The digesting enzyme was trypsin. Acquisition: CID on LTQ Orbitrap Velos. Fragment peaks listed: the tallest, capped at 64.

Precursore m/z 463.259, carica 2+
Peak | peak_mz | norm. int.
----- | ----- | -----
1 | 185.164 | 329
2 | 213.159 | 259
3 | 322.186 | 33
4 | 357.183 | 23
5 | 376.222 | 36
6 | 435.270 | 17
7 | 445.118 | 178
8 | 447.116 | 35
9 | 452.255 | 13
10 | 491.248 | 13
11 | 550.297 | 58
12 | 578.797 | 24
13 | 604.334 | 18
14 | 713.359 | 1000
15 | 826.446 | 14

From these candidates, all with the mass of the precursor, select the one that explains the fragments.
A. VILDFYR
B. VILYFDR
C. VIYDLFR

C, sequence VIYDLFR. Counting the matched b and y ions gives 4 for A, 4 for B and 10 for C.

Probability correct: 99%
What each peak is:
- 322.186: y2
- 435.270: y3
- 550.297: y4
- 713.359: y5
- 357.183: y5 2+
- 826.446: y6
- 213.159: b2
- 376.222: b3
- 491.248: b4
- 604.334: b5
- 185.164: a2